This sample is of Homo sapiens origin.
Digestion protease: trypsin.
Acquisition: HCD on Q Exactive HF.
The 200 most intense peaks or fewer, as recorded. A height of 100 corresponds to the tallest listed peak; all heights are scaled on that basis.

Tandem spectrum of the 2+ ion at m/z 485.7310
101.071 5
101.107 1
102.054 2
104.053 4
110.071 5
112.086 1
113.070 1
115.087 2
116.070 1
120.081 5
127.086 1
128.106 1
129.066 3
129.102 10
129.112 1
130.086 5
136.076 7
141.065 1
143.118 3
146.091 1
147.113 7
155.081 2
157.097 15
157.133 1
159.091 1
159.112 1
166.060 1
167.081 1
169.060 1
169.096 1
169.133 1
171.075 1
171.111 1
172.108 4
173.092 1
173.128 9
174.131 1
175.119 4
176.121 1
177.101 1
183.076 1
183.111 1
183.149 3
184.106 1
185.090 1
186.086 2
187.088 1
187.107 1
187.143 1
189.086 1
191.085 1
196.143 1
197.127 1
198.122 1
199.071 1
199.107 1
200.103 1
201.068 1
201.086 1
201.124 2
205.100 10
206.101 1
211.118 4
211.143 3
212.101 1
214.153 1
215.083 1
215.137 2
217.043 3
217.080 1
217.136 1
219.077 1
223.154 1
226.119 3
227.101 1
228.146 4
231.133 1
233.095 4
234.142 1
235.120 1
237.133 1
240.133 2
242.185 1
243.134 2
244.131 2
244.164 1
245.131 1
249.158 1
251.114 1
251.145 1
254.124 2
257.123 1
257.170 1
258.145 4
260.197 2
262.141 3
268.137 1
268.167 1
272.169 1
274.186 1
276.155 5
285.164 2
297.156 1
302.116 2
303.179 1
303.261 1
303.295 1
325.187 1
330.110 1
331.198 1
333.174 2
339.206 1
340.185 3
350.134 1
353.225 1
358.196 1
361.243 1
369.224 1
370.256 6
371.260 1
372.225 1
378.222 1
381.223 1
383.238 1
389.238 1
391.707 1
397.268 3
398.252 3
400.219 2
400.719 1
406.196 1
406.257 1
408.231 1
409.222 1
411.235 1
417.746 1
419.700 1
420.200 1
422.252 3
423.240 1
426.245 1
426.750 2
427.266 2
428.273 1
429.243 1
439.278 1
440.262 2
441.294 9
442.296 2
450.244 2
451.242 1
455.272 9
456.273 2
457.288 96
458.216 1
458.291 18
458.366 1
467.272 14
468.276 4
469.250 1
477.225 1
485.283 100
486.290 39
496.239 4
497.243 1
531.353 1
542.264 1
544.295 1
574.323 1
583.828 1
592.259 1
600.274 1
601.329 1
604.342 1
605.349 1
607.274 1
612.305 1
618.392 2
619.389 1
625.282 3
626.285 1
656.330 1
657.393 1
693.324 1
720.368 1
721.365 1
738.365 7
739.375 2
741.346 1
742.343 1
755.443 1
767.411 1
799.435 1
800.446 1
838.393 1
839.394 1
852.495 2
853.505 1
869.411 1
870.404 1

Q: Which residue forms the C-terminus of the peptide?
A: The residue is lysine (K).

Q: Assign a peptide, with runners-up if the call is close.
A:
#1 TMLEYADK | 0.99

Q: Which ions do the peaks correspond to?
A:
101.107 → imm(K)
102.054 → imm(E)
104.053 → imm(M)
129.102 → y1-H2O
130.086 → y1-NH3
136.076 → imm(Y)
147.113 → y1
205.100 → a2
206.101 → a2 13C
215.083 → b2-H2O
233.095 → b2
244.131 → y2-H2O
262.141 → y2
333.174 → y3
496.239 → y4
497.243 → y4 13C
607.274 → y5-H2O
625.282 → y5
626.285 → y5 13C
738.365 → y6
739.375 → y6 13C
869.411 → y7
Probable second peptide in the scan: AGQMSEPHSGLTLK/3 at m/z 485.91, with b2 129.066, b3 257.123, y2 260.197, y3 361.243, y5 531.353, y7 755.443, y8 852.495